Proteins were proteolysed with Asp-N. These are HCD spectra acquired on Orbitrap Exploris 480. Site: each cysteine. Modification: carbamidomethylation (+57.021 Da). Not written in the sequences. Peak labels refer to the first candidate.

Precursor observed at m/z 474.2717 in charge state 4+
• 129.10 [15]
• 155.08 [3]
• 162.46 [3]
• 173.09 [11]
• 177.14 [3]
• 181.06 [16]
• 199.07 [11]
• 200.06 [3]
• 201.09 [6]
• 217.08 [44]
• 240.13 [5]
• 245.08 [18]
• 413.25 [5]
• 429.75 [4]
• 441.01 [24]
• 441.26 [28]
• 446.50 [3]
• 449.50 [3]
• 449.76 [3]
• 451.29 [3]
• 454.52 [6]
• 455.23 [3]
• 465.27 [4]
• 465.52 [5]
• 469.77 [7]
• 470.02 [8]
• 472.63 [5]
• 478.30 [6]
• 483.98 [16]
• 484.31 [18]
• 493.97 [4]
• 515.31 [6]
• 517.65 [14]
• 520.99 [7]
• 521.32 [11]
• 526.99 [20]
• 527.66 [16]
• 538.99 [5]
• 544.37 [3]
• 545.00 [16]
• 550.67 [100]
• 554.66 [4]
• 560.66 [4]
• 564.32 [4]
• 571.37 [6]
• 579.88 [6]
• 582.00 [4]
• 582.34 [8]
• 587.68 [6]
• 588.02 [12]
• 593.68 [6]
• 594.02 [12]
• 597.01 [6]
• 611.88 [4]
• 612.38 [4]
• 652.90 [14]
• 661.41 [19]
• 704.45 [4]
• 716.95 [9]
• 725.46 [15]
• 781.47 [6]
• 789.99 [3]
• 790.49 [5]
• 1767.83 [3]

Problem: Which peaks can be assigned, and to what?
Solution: {"internal EA-CO": 173.09, "internal EA": 201.09, "a2": 217.08, "b2": 245.08, "y13++++": 413.25, "parent-H2O++++": 469.77, "parent-NH3++++": 470.02, "y11+++": 483.98, "y11+++ iso1": 484.31, "y12+++": 526.99, "y8++": 544.37, "y13+++": 550.67, "y9-NH3++": 571.37, "y9++": 579.88, "y14+++": 593.68, "y14+++ iso1": 594.02, "y10-NH3++": 652.90, "y10++": 661.41, "y11-NH3++": 716.95, "y11++": 725.46, "y12-NH3++": 781.47, "y12++": 789.99, "y12++ iso1": 790.49}

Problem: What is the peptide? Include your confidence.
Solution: DEAEKYAFKRRRIIV (confidence 0.99)